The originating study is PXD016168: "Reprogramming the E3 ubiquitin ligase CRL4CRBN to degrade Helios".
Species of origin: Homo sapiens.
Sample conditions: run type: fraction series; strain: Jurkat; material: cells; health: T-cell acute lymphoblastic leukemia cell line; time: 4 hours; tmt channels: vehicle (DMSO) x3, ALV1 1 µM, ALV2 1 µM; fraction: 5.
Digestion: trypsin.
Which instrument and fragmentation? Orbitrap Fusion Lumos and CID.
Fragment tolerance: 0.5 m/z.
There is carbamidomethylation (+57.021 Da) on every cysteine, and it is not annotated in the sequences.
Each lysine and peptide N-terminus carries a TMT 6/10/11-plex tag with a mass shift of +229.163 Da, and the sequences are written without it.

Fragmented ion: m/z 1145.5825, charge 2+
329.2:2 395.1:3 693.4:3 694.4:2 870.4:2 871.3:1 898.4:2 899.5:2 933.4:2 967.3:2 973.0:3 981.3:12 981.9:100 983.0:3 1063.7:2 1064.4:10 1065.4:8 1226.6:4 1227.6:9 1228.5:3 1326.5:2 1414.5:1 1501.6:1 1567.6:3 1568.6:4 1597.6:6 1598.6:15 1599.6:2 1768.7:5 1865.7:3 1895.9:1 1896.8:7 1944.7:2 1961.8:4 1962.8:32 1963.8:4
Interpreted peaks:
| m/z | ion |
|---|---|
| 395.1 | y3 |
| 870.4 | y8 |
| 967.3 | y9 |
| 1064.4 | y10 |
| 1227.6 | y11 |
| 1326.5 | y12 |
| 1597.6 | y15 |
| 1961.8 | y19 |
| 981.9 | y19(2+) |
| 329.2 | b1 |
| 693.4 | b5 |
| 1063.7 | b9 |
| 1226.6 | b10 |
| 1895.9 | b17 |
| 1944.7 | y19-NH3 |
| 1065.4 | y10 isotope |
| 1228.5 | y11 isotope |
Putative peptide: VPPGLPSSVYPPSSGEDYGR
Chance of being right: 90%
Next best: none
Modifications: only the fixed ones
Bonds covered: 8 of 19
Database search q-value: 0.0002
Protein: Transcription factor E2-alpha (TCF3, P15923)
Species: Homo sapiens